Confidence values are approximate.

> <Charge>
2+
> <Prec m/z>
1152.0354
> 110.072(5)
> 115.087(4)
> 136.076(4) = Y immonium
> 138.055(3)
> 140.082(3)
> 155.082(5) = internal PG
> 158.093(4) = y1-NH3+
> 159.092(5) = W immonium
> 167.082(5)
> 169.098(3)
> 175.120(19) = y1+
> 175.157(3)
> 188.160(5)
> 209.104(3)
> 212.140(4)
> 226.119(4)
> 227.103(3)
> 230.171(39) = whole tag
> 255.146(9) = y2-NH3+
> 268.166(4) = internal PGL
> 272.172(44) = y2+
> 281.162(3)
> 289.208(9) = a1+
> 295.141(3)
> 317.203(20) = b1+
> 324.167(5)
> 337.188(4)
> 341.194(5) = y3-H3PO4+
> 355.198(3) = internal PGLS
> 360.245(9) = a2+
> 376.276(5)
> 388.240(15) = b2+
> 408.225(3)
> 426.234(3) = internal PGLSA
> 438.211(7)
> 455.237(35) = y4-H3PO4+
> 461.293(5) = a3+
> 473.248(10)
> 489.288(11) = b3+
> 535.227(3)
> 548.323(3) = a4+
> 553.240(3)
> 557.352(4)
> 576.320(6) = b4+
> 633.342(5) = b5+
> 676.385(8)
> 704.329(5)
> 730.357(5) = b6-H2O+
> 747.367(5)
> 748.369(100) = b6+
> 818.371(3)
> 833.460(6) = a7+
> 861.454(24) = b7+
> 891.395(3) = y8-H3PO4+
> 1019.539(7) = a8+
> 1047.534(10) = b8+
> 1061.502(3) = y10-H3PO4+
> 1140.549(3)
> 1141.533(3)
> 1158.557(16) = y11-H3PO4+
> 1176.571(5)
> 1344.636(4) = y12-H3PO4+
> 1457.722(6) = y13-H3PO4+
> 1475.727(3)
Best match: (+229.16)-SATSGDIWPGLSAYDNS(+79.97)PR
P(correct): 98%
Chemical formula: C94[13C]4H149N25[15N]O36P | Backbone bonds with an ion: 10 of 18 | Protein match: Bcl-2-associated transcription factor 1 (Bclaf1, Q8K019) | Protein positions: 205-223 | Stretches of unproven order: P9-S17

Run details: The sample derives from Mus musculus. Sample conditions: strain: C57BL/6J; material: pancreatic islets.